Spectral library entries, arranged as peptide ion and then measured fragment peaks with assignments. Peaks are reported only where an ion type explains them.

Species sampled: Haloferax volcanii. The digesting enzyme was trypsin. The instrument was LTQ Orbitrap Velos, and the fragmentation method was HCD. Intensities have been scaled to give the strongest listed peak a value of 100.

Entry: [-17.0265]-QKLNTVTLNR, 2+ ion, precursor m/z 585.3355
112.087 10 imm. R-NH3
157.107 6 y1-H2O
158.093 6 y1-NH3
173.128 6 internal TV-CO
175.119 38 y1
187.144 19 internal TL-CO
201.123 7 internal TV
215.138 8 internal TL
216.099 7 internal NT
222.124 30 b2-H2O
228.133 6 internal LN
240.134 89 b2
272.137 24 y2-NH3
289.162 18 y2
325.225 13 a3
329.181 7 internal LNT
335.208 54 b3-H2O
353.218 56 b3
385.222 7 y3-NH3
402.247 20 y3
450.236 9 b4-NH3
467.262 13 b4
486.272 9 y4-NH3
503.294 90 y4
550.301 6 b5-H2O
602.362 69 y5
685.397 9 y6-H2O
703.410 81 y6
799.439 11 y7-H2O
800.428 24 y7-NH3
817.453 100 y7
913.514 9 y8-NH3
930.538 40 y8
ID confidence: 99%

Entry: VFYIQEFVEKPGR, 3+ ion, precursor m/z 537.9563
101.071 6 imm. Q
120.081 100 imm. F
136.076 56 imm. Y
175.119 6 y1
219.149 45 a2
229.117 2 internal VE
230.114 4 internal QE-CO
232.140 2 y2
240.098 5 internal QE-H2O
240.134 6 internal EK-H2O
242.150 8 internal IQ
247.144 16 b2
249.123 2 internal EF-CO
249.160 25 internal YI-CO
258.108 9 internal QE
258.145 2 internal EK
277.118 4 internal EF
277.155 5 internal YI
283.144 18 internal FY-CO
311.139 8 internal FY
312.167 8 y3-NH3
329.193 31 y3
343.203 2 y6²⁺
358.176 1 internal EFV-H2O
371.193 4 internal IQE
376.185 2 internal EFV
410.206 2 b3
416.738 3 y7²⁺
440.260 3 y4-NH3
457.289 24 y4
481.258 2 y8²⁺
534.254 2 internal YIQE
536.282 9 y9-H2O²⁺
545.286 2 y9²⁺
568.321 3 y5-H2O
569.306 2 y5-NH3
586.331 26 y5
685.398 22 y6
815.449 2 y7-NH3
832.468 30 y7
943.492 2 y8-H2O
961.511 30 y8
1071.557 3 y9-H2O
1072.543 11 y9-NH3
1089.569 25 y9
1202.655 5 y10
ID confidence: 99%